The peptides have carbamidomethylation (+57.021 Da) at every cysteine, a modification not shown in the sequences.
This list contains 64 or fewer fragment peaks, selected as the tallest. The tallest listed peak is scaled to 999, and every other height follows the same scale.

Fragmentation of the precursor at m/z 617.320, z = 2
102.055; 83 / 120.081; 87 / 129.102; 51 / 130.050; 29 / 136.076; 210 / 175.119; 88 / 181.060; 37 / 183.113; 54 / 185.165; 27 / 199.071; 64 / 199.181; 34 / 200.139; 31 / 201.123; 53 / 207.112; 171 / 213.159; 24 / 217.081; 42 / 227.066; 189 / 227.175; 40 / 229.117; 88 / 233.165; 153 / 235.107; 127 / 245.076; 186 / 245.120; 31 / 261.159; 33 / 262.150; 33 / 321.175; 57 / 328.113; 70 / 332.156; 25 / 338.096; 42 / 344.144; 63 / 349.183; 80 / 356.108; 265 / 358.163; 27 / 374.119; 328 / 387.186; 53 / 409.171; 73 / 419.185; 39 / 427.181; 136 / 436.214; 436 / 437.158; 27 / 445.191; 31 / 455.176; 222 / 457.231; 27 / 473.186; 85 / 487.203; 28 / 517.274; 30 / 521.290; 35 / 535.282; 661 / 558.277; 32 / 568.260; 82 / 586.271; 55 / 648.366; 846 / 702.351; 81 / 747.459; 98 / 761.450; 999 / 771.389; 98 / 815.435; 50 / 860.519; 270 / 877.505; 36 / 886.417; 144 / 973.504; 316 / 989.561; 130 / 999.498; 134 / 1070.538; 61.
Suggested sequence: EDEVLLVSSSR - 99%
Theoretical neutral mass: 1232.6248 Da | Bonds covered: 9 of 10 | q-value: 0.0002 | Measured neutral mass: 1232.625 Da
Marked peaks: 761.450 (y7), 648.366 (y6), 535.282 (y5), 436.214 (y4), 374.119 (b3), 860.519 (y8), 356.108 (b3-H2O), 455.176 (b4-H2O), 227.066 (b2-H2O), 245.076 (b2), 989.561 (y9), 175.119 (y1), 229.117 (int(EV)), 473.186 (b4), 102.055 (a1), 568.260 (b5-H2O), 349.183 (y3), 344.144 (int(DEV)), 586.271 (b5), 201.123 (int(EV-CO)), 217.081 (a2), 227.175 (int(LL)), 419.185 (y4-NH3), 199.181 (int(LL-CO)), 262.150 (y2), 558.277 (a5), 445.191 (a4), 517.274 (y5-H2O), 457.231 (int(DEVL)), 185.165 (int(VL-CO)), 332.156 (y3-NH3), 213.159 (int(VL))

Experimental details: The data also served to build spectral libraries for DIA and PRM assays of SARS-CoV-2 proteins. Proteolysis: trypsin. Acquisition was done on Orbitrap Fusion Lumos.